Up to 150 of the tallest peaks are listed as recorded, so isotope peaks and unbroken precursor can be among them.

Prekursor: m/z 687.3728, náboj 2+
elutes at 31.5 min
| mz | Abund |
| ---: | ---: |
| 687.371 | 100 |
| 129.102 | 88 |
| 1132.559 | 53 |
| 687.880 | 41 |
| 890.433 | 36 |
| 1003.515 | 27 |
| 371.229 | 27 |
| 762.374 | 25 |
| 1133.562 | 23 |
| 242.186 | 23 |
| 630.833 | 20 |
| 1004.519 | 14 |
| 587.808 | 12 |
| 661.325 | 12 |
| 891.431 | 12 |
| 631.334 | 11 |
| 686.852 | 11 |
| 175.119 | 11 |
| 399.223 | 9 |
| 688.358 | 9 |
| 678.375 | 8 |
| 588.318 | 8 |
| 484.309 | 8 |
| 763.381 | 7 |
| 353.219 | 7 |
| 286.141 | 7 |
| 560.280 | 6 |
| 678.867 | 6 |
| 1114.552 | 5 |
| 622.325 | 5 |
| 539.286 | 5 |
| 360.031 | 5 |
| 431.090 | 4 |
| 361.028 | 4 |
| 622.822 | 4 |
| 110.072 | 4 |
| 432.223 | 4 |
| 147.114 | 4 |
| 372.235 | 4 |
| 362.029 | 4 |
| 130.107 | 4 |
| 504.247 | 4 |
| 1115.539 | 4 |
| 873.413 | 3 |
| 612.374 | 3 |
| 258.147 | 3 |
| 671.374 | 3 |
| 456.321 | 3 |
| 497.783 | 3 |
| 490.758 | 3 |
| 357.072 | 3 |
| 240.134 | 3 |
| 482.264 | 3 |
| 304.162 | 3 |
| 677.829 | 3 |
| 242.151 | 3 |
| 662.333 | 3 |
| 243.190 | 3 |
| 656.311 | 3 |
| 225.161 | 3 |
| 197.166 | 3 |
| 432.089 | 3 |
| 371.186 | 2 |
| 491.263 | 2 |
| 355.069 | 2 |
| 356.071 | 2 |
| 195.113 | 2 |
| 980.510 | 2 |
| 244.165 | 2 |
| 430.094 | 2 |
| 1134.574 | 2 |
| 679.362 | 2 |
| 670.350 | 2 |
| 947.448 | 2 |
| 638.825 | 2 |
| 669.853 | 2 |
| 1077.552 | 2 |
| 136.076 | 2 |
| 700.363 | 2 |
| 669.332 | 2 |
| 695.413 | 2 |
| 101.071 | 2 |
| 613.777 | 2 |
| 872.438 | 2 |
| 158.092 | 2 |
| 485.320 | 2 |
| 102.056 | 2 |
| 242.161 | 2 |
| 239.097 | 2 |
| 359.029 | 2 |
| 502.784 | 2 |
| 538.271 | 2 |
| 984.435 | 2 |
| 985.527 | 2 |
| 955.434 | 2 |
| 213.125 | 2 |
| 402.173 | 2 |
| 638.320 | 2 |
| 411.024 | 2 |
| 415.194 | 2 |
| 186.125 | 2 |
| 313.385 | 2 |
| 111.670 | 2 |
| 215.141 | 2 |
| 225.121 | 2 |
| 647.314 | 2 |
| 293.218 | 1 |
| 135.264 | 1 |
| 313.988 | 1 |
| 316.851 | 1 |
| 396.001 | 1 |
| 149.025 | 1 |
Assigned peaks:
mz,ion
175.119,y1 +R
304.162,y2 +E
432.223,y3 +Q
560.280,y4 +Q
661.325,y5 +T
762.374,y6 +T
890.433,y7 +Q
1003.515,y8 +I
1132.559,y9 +E
630.833,y10^2 +K
242.186,b2 +LK
371.229,b3 +E
484.309,b4 +I
612.374,b5 +Q
158.092,y1-17
415.194,y3-17
873.413,y7-17
1114.552,y9-18
1115.539,y9-17
225.161,b2-17
353.219,b3-18
695.413,b6-18
399.223,b7-17^2
456.321,a4
687.371,parent^2
240.134,internal KE-18
242.151,internal IQ
258.147,internal KE
101.071,immonium Q
102.056,immonium E
243.190,b2 iso1
372.235,b3 iso1
631.334,y10^2 iso1
662.333,y5 iso1
687.880,parent^2 iso1
763.381,y6 iso1
891.431,y7 iso1
1004.519,y8 iso1
1133.562,y9 iso1
1134.574,y9 iso2
Best candidate: LKEIQTTQQER
Certainty: 99%
Formula: C57H100N18O21
Monoisotopic mass: 1372.7310 Da
Precursor error: +0.0 ppm
Share of listed intensity explained: 64%
Cleavages seen: 10 of 10
Precursor neutral mass: 1372.731 Da

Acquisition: Organisms in this study: Homo sapiens and Mus musculus. The enzyme used for digestion was trypsin. Acquisition instrument: Q Exactive.